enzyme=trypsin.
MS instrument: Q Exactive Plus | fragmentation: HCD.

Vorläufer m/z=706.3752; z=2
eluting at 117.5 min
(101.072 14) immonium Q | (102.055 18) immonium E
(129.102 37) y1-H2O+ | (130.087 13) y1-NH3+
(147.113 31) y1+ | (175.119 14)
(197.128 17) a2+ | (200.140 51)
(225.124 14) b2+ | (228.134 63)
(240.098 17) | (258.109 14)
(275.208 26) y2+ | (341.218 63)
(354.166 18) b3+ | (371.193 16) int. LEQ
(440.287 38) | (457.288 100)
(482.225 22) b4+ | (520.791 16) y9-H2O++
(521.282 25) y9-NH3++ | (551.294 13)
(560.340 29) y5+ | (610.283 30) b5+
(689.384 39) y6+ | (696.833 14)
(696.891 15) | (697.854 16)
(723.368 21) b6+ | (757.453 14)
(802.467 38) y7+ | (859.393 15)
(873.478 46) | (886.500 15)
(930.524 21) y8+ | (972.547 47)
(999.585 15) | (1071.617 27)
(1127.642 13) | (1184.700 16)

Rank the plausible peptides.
{"[-17.0265]-QLEQQLEGEVKK": 0.99}

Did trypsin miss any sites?
n = 1; after K11.